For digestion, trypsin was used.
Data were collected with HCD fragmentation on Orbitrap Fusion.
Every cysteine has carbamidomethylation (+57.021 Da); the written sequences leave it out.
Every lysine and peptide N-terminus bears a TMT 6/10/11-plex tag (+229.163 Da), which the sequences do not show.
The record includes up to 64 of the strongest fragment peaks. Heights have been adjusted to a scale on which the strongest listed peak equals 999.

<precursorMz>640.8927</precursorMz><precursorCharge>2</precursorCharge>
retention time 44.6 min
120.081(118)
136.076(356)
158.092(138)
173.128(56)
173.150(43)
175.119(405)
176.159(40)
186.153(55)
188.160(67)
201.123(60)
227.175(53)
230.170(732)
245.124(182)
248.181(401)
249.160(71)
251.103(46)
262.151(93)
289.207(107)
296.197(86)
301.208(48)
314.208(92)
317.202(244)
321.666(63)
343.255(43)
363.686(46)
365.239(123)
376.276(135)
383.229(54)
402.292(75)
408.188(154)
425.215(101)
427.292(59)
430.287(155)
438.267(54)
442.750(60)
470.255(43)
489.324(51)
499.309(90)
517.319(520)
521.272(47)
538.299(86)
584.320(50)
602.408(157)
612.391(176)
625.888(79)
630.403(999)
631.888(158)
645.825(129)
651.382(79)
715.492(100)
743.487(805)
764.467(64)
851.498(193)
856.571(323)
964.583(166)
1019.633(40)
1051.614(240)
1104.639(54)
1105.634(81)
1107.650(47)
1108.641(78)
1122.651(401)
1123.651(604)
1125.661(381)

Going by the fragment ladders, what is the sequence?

The precursor has m/z 640.8927 and charge 2+, which gives a neutral mass of 1279.771 Da.

y-ion series, C-terminus onward, starting at 19.018 (water plus a proton):
y1 175.119: +156.101 = R
y2 262.151: +87.032 = S
y3 425.215: +163.064 = Y
y4 538.299: +113.084 = L/I
y5 651.382: +113.083 = L/I
y6 764.467: +113.085 = L/I
y7 851.498: +87.031 = S
y8 964.583: +113.085 = L/I
Whole peptide (MH+) minus the last y ion: 316.20 = S with the terminal +229.16

b-ion series, N-terminus onward, starting at 1.007 (a proton):
b1 317.202: +316.195 = S with the terminal +229.16
b2 430.287: +113.085 = L/I
b3 517.319: +87.032 = S
b4 630.403: +113.084 = L/I
b5 743.487: +113.084 = L/I
b6 856.571: +113.084 = L/I
b7 1019.633: +163.062 = Y
From the last b ion up to MH+ less water: 243.13 = tentatively R + S, order unknown

Spectrum assigned to SLSLILYSR (calc. 1279.770 Da). The masses do not tell L from I, so that choice is not read from the ladders.

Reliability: confident, 99%
Matched peaks: 630.40 (b4), 743.49 (b5), 230.17 (intact tag), 517.32 (b3), 175.12 (y1), 136.08 (immonium Y), 856.57 (b6), 317.20 (b1), 851.50 (y7), 245.12 (y2-NH3), 612.39 (b4-H2O), 964.58 (y8), 631.89 (p-H2O²⁺), 602.41 (a4), 430.29 (b2), 408.19 (y3-NH3), 158.09 (y1-NH3), 289.21 (a1), 425.22 (y3), 715.49 (a5), 262.15 (y2), 314.21 (int(LSL)), 499.31 (b3-H2O), 538.30 (y4), 296.20 (int(LSL-H2O)), 651.38 (y5), 402.29 (a2), 764.47 (y6), 201.12 (int(LS)), 427.29 (int(LSLI)), 173.13 (int(LS-CO)), 227.18 (int(LI)), 489.32 (a3), 521.27 (y4-NH3), 251.10 (int(YS)), 1019.63 (b7)